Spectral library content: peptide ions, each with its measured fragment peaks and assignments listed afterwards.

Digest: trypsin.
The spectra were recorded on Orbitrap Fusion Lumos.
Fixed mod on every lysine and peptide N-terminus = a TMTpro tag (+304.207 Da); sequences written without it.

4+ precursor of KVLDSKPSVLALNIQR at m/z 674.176
175.119 12 y1
226.811 11
226.828 22
230.170 12
233.180 7
286.150 4 y2-NH3
303.177 3 y2
305.215 6 tag ion
355.264 3
369.262 9 b1^2+
388.288 4
404.798 4
418.297 3
418.798 8 b2^2+
451.317 3
461.341 4
475.338 9 b3^2+
519.351 9
528.681 24 b6^3+
530.304 8 y4
532.348 5
532.852 28 b4^2+
575.389 11
576.376 7
590.040 8 b8^3+
623.067 16 b9^3+
643.388 9 y5
660.760 14 b10^3+
684.440 22 b11^3+
711.955 10
714.423 16 y6
714.957 7
722.139 9 b12^3+
760.148 16 b13^3+
797.165 6
815.501 37 y12^2+
844.855 100
903.557 9
909.578 4
910.576 5
926.575 6 y8
929.557 8 y14^2+
979.091 9 y15^2+
1013.611 7 y9
1059.149 3
1064.700 5 b4
1110.661 75 y10
1186.212 37
1190.216 22
1192.223 25
1200.208 11
1204.218 4
1206.724 5
1261.756 3
1468.866 4
1469.864 6
1472.860 5
1474.880 4
1584.875 3
1629.990 5 y12
1631.023 2
1697.969 3
2210.278 6
2213.273 4
Est. probability: 99%

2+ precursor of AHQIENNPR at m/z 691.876
142.042 8
222.598 7
226.811 29
226.827 96
255.144 10 y2-NH3
272.171 12 y2
321.187 13
348.256 9 a1
355.132 9
359.400 7
376.251 18 b1
475.440 7
476.941 7
500.257 14 y4
513.308 16 b2
641.370 16 b3
742.381 11 y6
745.237 12
870.436 9 y7
1007.503 22 y8
1016.990 8
1150.566 11
1153.591 8
1204.583 17
1205.566 8
1210.600 12
1221.606 100
1225.619 40
1227.629 59
1228.627 60
1242.485 8
Est. probability: 99%